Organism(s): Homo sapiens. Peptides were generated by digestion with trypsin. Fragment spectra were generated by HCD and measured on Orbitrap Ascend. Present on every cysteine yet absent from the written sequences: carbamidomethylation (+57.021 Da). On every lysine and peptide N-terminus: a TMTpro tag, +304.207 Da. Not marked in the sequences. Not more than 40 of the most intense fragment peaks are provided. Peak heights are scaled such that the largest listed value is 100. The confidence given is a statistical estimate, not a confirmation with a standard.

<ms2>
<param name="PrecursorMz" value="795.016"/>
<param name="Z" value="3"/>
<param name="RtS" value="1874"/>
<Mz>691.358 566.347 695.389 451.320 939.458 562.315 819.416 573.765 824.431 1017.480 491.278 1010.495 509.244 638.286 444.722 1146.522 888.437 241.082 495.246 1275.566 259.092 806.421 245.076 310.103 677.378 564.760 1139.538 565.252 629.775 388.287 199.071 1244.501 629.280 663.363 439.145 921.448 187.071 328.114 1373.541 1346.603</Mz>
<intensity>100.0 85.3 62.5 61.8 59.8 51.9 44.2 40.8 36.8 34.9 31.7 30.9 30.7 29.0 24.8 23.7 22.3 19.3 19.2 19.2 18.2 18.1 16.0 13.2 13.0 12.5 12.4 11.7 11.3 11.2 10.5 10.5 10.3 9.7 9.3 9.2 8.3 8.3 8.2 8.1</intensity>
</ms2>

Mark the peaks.
451.320 → y1 +K
566.347 → y2 +D
695.389 → y3 +E
824.431 → y4 +E
939.458 → y5 +D
1010.495 → y6 +A
1139.538 → y7 +E
491.278 → b2 +GE
562.315 → b3 +A
691.358 → b4 +E
819.416 → b5 +Q
1244.501 → b8 +S(ph)EE
1373.541 → b9 +E
677.378 → y3-H2O
806.421 → y4-H2O
921.448 → y5-H2O
888.437 → b6-H3PO4
1017.480 → b7-H3PO4
1146.522 → b8-H3PO4
1275.566 → b9-H3PO4
1346.603 → b10-H3PO4
663.363 → a4
187.071 → AD internal
241.082 → EE-H2O internal
245.076 → DE internal
259.092 → EE internal

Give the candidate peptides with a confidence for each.
GEAEQS(ph)EEEADEEDK
Confidence in the match: 99%